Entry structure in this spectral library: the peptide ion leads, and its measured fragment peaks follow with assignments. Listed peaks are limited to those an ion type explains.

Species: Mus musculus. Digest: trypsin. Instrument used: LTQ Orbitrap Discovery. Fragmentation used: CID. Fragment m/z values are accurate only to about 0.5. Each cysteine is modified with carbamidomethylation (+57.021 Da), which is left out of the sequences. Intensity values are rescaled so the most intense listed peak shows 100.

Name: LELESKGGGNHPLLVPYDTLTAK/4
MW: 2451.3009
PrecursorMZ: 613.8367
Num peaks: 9
454.89 36 y(8)²⁺
533.15 2 y(5)
648.39 3 y(6)
723.84 17 b(14)²⁺
737.54 16 y(21)³⁺
773.01 100 b(15)²⁺
890.35 3 y(8)-H2O
908.38 15 y(8)
909.46 5 y(8) isotope
Est. probability: 0.99